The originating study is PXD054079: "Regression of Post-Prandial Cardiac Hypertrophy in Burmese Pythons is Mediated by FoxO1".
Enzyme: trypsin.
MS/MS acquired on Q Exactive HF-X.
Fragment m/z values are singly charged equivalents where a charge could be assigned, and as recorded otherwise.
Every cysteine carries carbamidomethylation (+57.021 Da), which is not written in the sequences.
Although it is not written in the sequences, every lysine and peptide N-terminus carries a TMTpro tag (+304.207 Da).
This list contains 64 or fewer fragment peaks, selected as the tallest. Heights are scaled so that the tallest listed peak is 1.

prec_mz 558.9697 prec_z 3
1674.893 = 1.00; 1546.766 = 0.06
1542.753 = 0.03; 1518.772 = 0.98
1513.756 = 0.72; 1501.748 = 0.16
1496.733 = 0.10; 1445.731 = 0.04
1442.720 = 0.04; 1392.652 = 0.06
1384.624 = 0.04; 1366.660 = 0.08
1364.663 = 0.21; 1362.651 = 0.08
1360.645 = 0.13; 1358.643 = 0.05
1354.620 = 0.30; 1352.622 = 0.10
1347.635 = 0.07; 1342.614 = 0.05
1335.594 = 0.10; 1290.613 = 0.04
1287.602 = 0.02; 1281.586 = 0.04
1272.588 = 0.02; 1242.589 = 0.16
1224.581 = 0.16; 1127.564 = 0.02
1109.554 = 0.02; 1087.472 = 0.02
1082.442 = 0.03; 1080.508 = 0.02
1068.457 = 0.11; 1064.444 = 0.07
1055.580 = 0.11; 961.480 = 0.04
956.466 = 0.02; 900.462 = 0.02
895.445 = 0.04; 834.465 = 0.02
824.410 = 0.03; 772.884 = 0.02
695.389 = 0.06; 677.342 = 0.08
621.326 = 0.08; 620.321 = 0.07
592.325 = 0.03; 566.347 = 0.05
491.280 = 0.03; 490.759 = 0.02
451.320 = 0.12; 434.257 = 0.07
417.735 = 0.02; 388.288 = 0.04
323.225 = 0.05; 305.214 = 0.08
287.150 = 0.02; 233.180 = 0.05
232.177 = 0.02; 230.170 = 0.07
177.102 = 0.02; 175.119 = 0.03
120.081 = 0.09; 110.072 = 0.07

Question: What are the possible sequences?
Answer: EGEGFREDK (99%)

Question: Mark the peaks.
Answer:
imm. F 120.081
whole tag 305.214
y4-NH3^2 417.735
b1 434.257
y1 451.320
b6^2 490.759
b2 491.280
y2 566.347
a3 592.325
b3 620.321
y8^2 621.326
b4 677.342
y3 695.389
b5 824.410
y4-NH3 834.465
y6 1055.580
b7 1109.554
b8 1224.581
precursor 1674.893

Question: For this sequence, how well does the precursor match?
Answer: theoretical_mz=558.9696; error=+0.2 ppm.